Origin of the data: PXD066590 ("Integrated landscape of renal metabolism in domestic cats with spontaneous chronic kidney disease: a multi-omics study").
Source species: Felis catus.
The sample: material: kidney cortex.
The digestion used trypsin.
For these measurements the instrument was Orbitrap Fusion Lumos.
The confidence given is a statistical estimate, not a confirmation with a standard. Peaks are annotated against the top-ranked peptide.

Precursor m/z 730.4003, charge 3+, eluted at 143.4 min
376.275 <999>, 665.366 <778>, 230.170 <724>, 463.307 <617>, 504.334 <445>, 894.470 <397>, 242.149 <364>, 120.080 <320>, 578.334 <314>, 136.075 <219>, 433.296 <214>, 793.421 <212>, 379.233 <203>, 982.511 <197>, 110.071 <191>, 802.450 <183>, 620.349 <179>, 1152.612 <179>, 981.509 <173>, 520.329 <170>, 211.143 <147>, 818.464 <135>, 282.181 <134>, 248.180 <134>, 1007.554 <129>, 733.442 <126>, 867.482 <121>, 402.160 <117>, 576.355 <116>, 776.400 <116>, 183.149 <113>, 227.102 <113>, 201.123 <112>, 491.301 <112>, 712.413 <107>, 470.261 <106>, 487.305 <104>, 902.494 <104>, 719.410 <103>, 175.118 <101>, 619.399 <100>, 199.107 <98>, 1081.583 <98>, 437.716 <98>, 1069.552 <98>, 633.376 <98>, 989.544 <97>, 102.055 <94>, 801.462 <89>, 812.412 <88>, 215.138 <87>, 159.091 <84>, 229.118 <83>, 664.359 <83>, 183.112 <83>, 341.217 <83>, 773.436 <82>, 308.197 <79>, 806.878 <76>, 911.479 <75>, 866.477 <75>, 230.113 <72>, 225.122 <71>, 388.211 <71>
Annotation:
  102.06 Imm-E
  183.11 int VT-H2O
  201.12 int VT
  215.14 int LT
  225.12 b2-NH3
  229.12 int VE
  230.11 int TQ
  230.17 cleaved tag
  242.15 b2
  341.22 b3
  376.28 y1
  388.21 y5-H2O(2+)
  463.31 y2
  470.26 b4
  578.33 y3
  665.37 y4
  776.40 y5-NH3
  793.42 y5
  812.41 b7
  894.47 y6
  911.48 b8
  989.54 y7-H2O
  1007.55 y7
  1069.55 b10
Peptide candidates:
- LQVELDNVTGLLTQSDSK(+229.16) (prob. 99%)
Mods: a TMT 6/10/11-plex tag on K18 | Chemical formula: C91[13C]4H162N23[15N]O34 | Intensity explained: 51% | Backbone bonds with an ion: 13 of 17 | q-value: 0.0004 | From protein: Myosin-9 (MYH9, A0ABI7YXZ1) | Position in protein: 1299-1316 | Observed mass: 2188.179 Da | Order not shown by the fragments: L1-Q2, L5-N7, T9-G10